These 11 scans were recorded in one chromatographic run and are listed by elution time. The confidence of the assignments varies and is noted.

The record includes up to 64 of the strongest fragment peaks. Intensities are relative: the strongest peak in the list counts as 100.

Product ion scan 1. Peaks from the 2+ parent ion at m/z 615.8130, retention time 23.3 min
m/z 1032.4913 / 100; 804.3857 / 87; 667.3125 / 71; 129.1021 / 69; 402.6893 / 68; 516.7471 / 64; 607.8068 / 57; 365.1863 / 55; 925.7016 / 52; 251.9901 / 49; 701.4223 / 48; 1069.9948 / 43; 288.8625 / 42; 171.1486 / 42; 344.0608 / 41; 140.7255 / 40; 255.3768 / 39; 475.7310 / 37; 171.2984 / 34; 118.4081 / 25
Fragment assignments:
mz,ion
667.3125,y6
804.3857,y7
402.6893,y7++
1032.4913,y9
516.7471,y9++
171.1486,a2
Best match: VVVEHGTYGNR
Certainty: 90%
Other contenders: -
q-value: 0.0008
Observed mass: 1229.611 Da

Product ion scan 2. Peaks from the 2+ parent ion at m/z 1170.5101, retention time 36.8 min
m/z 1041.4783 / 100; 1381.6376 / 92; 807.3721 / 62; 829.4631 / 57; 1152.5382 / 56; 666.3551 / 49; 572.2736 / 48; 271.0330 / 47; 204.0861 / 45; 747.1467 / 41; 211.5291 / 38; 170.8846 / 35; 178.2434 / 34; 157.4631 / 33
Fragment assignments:
mz,ion
807.3721,y7
1041.4783,y9
1381.6376,y12
572.2736,b5
Best match: SEQQVEEEPGWPHPQSC[Carbamidomethyl]STK
Certainty: 60%
Other contenders: -
Observed mass: 2339.006 Da

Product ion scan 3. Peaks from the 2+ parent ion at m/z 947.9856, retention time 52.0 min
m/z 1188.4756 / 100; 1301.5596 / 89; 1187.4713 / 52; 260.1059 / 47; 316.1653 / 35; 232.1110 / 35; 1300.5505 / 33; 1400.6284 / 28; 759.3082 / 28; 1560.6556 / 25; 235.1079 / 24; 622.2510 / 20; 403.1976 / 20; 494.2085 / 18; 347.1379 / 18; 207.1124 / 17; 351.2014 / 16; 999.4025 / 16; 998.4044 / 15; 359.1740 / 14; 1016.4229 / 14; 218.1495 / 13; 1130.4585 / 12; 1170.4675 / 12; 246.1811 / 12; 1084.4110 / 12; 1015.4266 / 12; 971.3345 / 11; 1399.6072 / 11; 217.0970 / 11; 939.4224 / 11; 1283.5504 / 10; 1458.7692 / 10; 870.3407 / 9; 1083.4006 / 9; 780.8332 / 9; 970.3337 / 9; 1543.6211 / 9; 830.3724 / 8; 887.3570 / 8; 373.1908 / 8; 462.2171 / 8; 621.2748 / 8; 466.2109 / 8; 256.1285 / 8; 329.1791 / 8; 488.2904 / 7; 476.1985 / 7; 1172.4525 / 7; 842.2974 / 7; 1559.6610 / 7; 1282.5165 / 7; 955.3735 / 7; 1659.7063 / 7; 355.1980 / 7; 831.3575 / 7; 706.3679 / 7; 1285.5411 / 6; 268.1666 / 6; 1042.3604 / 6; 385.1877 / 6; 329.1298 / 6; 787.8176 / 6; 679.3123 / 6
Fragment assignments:
mz,ion
260.1059,b2
347.1379,b3
494.2085,b4
679.3123,b6
329.1298,b3-H2O
476.1985,b4-H2O
232.1110,a2
466.2109,a4
Best match: VC[Carbamidomethyl]SFGKQVVEKVETER
Certainty: 90%
Other contenders: -
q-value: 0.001
Observed mass: 1893.957 Da
Apparently also in the isolation window: FSVC[Carbamidomethyl]VLGDQQHC[Carbamidomethyl]DEAK, charge 2, m/z 946.91; its peaks: y2 218.1495, b2 235.1079, y4 462.2171, y5 622.2510, y6 759.3082, y8 1015.4266, y9 1130.4585, y10 1187.4713, y11 1300.5505, y13 1559.6610

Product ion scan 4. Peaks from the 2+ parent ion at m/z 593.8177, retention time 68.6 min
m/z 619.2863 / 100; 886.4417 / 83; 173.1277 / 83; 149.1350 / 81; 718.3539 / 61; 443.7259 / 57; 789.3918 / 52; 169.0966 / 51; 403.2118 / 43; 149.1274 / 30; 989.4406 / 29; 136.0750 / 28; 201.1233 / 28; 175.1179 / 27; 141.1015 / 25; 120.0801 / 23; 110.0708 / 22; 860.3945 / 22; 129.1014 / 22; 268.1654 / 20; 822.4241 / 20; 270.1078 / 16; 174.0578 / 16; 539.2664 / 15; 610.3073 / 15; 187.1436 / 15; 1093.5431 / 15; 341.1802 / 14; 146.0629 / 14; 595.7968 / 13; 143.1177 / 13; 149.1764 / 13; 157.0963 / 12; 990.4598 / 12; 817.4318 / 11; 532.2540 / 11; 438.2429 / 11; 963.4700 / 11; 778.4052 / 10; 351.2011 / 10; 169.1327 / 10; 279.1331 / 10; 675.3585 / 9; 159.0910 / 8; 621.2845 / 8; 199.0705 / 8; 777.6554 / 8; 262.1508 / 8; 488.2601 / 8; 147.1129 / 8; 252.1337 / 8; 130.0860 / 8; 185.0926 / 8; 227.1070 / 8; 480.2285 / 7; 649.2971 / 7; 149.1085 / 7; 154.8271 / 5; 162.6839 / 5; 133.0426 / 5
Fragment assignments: no ion series assigned
Best match: unknown
Observed mass: 1185.621 Da

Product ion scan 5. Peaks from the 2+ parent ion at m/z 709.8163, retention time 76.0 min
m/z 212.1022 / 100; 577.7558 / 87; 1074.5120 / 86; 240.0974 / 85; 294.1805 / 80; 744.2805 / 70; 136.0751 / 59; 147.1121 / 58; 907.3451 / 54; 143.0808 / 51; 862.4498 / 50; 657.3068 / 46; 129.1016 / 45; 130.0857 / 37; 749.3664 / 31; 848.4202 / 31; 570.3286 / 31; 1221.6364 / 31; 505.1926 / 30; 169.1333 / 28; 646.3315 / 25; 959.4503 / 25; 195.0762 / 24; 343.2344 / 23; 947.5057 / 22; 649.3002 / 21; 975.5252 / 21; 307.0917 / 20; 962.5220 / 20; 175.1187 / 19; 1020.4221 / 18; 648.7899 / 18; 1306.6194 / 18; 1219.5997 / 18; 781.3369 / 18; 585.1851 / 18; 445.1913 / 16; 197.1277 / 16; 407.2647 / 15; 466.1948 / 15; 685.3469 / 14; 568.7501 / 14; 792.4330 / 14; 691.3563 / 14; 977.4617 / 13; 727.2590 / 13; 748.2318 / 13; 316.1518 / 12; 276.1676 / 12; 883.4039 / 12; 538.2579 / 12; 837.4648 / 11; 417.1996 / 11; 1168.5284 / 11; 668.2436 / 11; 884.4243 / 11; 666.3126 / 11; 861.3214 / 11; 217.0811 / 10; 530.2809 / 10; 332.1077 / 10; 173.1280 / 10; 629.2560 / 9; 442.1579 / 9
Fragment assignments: no ion series assigned
Best match: no confident match
Observed mass: 1417.618 Da
Part of the spectrum fits: ISDEILSDTIGEK, charge 2, m/z 710.36; its peaks: y1 147.1121, b3 316.1518, b4 445.1913, y7 749.3664, y8 862.4498, y11 1219.5997

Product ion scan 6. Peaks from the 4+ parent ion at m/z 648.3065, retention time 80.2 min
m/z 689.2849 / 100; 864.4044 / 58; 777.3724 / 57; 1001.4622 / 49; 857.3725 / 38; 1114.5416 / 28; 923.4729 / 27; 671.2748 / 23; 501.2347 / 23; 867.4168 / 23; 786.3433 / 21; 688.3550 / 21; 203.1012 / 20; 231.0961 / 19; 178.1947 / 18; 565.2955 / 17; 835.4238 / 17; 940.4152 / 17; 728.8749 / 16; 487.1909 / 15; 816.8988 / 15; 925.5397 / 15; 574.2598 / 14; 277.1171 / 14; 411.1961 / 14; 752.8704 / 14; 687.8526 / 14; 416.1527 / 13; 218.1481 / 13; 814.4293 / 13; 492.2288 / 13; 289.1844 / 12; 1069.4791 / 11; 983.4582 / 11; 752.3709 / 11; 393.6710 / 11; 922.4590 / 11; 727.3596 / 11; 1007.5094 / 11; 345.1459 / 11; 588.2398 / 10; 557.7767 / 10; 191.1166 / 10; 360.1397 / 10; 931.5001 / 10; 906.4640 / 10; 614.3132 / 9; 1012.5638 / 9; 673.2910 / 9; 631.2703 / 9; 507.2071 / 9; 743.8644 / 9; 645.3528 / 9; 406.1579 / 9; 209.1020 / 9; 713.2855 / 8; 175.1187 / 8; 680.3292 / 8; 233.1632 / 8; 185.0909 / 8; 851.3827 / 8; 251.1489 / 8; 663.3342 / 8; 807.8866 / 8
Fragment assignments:
mz,ion
218.1481,y2
289.1844,y3
565.2955,y5
777.3724,y7
864.4044,y8
1001.4622,y9
501.2347,y9++
1114.5416,y10
557.7767,y10++
614.3132,y11++
687.8526,y12++
752.3709,y13++
816.8988,y14++
867.4168,y15++
203.1012,b2
411.1961,b4
574.2598,b5
689.2849,b6
345.1459,b6++
786.3433,b7
393.6710,b7++
857.3725,b8
983.4582,y9-H2O
492.2288,y9-H2O++
743.8644,y13-NH3++
807.8866,y14-H2O++
185.0909,b2-H2O
671.2748,b6-H2O
940.4152,b9-H2O
209.1020,int(AH)
231.0961,int(TE)
251.1489,int(IH)
277.1171,int(EF)
360.1397,int(TEE)
406.1579,int(EEF)
416.1527,int(HYD)
487.1909,int(AHYD)
507.2071,int(TEEF)
631.2703,int(PDFEAA)
688.3550,y12++ isotope
752.8704,y13++ isotope
Best match: TTAHYDPATEEFIIHSPDFEAAK
Certainty: 99%
Other contenders: -
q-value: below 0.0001
Observed mass: 2589.197 Da

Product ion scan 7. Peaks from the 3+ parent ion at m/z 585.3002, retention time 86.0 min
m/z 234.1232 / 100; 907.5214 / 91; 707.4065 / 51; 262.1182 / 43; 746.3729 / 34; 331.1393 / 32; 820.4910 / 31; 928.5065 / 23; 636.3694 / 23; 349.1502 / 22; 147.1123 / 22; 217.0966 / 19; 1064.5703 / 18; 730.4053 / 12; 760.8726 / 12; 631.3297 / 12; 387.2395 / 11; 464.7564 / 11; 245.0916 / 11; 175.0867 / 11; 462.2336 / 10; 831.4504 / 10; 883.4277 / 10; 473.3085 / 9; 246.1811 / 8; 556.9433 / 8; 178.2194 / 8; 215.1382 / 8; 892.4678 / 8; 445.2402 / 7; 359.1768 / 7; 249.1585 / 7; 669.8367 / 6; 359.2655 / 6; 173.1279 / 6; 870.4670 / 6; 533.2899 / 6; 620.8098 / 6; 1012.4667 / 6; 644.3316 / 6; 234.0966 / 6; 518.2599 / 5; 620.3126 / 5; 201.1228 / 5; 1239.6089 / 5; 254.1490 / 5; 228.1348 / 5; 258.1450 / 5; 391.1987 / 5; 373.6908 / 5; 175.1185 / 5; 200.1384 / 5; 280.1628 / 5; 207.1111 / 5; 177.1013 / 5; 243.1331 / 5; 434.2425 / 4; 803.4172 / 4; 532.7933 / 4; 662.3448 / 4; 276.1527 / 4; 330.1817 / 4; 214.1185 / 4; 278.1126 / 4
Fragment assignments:
mz,ion
147.1123,y1
462.2336,y4
644.3316,y13++
330.1817,y3-H2O
Best match: [Acetyl]-MVPPGKKPAGEASNSNK
Certainty: 25%
Other contenders: -
Observed mass: 1752.879 Da
Apparently also in the isolation window: NFSIAYNIVK, charge 2, m/z 584.82; its peaks: y2 246.1811, b2 262.1182, b3 349.1502, y3 359.2655, y4 473.3085, y5 636.3694, y6 707.4065, y7 820.4910, y8 907.5214

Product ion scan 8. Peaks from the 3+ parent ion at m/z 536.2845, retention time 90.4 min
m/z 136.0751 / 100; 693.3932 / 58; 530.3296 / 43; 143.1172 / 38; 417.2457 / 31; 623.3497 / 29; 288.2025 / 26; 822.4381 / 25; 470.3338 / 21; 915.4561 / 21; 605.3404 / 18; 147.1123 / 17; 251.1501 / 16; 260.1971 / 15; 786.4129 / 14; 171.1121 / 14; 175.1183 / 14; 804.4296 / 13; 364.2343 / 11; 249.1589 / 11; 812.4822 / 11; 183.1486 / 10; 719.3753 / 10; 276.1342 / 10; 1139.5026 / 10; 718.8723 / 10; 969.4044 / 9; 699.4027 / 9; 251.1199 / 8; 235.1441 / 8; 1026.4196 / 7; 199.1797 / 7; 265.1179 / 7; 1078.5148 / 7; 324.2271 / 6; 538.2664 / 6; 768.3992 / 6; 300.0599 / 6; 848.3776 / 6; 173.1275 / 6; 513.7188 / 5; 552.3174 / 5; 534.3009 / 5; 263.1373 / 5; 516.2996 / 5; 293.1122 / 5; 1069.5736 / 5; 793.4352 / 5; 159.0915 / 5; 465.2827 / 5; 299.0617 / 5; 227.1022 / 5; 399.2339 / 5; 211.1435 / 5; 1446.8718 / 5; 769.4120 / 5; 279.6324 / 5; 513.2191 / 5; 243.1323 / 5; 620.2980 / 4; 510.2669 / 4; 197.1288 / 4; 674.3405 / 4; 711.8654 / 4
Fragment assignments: no ion series assigned
Best match: no peptide assigned
Observed mass: 1605.832 Da

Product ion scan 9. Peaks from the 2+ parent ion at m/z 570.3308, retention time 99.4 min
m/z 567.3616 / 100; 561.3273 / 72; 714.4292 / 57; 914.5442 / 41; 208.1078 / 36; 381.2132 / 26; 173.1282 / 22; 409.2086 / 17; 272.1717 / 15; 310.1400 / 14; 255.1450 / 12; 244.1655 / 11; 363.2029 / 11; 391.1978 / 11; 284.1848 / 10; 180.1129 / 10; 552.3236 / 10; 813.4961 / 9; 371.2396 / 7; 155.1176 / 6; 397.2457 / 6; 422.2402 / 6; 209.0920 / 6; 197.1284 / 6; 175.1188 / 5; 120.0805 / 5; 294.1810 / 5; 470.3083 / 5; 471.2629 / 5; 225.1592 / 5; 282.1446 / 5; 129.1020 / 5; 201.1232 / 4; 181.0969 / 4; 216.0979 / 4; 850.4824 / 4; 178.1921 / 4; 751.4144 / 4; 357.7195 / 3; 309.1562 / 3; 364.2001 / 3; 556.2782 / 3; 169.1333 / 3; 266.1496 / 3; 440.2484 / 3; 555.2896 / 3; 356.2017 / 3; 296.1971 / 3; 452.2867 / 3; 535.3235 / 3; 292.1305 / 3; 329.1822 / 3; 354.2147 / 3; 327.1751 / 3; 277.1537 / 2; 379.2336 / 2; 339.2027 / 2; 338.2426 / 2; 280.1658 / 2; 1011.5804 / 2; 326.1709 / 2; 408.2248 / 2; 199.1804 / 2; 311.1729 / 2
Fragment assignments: no ion series assigned
Best match: not identified
Observed mass: 1138.647 Da

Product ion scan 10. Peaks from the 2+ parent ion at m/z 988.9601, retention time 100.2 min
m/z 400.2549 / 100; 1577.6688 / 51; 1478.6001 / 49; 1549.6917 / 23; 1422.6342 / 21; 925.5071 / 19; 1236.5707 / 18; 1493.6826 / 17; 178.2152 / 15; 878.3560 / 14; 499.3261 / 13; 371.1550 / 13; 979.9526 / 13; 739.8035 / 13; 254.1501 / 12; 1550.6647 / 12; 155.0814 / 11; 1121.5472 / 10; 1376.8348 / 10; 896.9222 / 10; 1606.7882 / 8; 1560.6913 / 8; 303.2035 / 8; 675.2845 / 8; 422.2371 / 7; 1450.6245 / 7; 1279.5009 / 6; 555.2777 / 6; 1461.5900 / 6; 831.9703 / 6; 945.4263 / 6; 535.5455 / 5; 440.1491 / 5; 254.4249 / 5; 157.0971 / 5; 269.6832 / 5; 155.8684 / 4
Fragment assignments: no ion series assigned
Best match: not identified
Observed mass: 1975.906 Da

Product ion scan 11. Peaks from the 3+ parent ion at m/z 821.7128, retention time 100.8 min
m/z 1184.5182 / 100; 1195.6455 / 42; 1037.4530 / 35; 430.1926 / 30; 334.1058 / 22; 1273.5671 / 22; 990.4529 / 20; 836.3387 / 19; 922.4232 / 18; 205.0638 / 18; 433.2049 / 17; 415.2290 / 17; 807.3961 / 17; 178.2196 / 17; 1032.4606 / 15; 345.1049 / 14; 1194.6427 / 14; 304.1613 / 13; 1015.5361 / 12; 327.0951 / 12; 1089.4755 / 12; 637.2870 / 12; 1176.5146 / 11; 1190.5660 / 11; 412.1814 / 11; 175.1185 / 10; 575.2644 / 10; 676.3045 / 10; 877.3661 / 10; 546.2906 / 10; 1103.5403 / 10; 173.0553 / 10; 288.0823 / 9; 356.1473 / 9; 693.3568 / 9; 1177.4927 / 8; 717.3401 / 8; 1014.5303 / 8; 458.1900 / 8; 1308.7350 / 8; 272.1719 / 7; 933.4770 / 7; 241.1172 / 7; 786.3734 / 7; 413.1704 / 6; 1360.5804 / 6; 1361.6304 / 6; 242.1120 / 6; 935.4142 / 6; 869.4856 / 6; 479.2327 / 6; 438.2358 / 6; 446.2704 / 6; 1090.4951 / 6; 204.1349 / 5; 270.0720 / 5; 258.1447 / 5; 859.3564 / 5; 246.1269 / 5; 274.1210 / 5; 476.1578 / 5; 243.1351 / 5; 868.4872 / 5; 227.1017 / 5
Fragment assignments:
mz,ion
204.1349,y2
415.2290,y4
575.2644,y5
676.3045,y6
836.3387,y7
935.4142,y8
1032.4606,y9
1089.4755,y10
1176.5146,y11
1273.5671,y12
637.2870,y12++
1360.5804,y13
717.3401,b5
877.3661,b6
990.4529,b7
1103.5403,b8
1190.5660,b9
859.3564,b6-H2O
242.1120,int(PSG)
438.2358,int(PSGPV)
476.1578,int(C[Carbamidomethyl]EW)
Best match: KC[Carbamidomethyl]EWLC[Carbamidomethyl]LLSPSGPVC[Carbamidomethyl]TC[Carbamidomethyl]PNGK
Certainty: 98%
Other contenders: -
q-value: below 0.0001
Observed mass: 2462.117 Da
Apparently also in the isolation window: GDDGIFDDNFIEER, charge 2, m/z 821.35; its peaks: b2 173.0553, y1 175.1185, b3 288.0823, y2 304.1613, b4 345.1049, y3 433.2049, b5 458.1900, y4 546.2906, y5 693.3568, y6 807.3961, y7 922.4232, y8 1037.4530, y9 1184.5182

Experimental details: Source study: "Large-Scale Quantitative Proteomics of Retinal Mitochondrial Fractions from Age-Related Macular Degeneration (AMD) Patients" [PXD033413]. The sample material stems from Homo sapiens. The peptides result from digestion with trypsin. Source instrument: Orbitrap Fusion Lumos.